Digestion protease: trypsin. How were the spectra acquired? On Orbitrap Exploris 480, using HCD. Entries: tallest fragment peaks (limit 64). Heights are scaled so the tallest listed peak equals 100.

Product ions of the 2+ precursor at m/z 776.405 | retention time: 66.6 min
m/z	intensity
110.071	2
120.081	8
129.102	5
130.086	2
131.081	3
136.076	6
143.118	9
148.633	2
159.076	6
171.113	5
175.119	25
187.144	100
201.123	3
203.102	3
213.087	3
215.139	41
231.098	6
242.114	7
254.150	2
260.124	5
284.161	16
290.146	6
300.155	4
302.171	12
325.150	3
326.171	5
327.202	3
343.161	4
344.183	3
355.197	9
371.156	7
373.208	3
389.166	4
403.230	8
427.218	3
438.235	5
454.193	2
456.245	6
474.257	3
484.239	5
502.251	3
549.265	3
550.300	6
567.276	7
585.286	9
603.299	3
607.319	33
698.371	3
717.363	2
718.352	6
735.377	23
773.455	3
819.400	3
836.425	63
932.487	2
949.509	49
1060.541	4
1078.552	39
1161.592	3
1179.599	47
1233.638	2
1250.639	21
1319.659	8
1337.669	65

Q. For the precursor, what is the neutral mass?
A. Applying (m/z − 1.00728) × 2 yields 1550.795 Da.

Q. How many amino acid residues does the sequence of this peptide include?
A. Its length is 14 residues.

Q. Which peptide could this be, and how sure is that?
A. TLSATELTQGFLDR
Conf.: near certain

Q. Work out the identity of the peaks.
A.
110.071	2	n/a
120.081	8	imm F
129.102	5	n/a
130.086	2	n/a
131.081	3	int SA-28
136.076	6	n/a
143.118	9	n/a
148.633	2	n/a
159.076	6	int SA
171.113	5	n/a
175.119	25	y1
187.144	100	a2
201.123	3	int LS
203.102	3	int TE-28
213.087	3	int TE-18
215.139	41	b2
231.098	6	int TE
242.114	7	int SAT-18
254.150	2	n/a
260.124	5	int SAT
284.161	16	b3-18
290.146	6	y2
300.155	4	n/a
302.171	12	b3
325.150	3	n/a
326.171	5	int TEL-18
327.202	3	n/a
343.161	4	n/a
344.183	3	int TEL
355.197	9	b4-18
371.156	7	n/a
373.208	3	b4
389.166	4	int SATE
403.230	8	y3
427.218	3	n/a
438.235	5	n/a
454.193	2	n/a
456.245	6	b5-18
474.257	3	b5
484.239	5	n/a
502.251	3	n/a
549.265	3	n/a
550.300	6	y4
567.276	7	n/a
585.286	9	b6-18
603.299	3	b6
607.319	33	y5
698.371	3	b7-18
717.363	2	y6-18
718.352	6	y6-17
735.377	23	y6
773.455	3	n/a
819.400	3	y7-17
836.425	63	y7
932.487	2	y8-17
949.509	49	y8
1060.541	4	y9-18
1078.552	39	y9
1161.592	3	y10-18
1179.599	47	y10
1233.638	2	n/a
1250.639	21	y11
1319.659	8	y12-18
1337.669	65	y12

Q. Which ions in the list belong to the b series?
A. b2, b3, b4, b5 and b6.

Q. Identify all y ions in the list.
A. y1, y2, y3, y4, y5, y6, y7, y8, y9, y10, y11 and y12.

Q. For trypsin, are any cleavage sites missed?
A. It has none.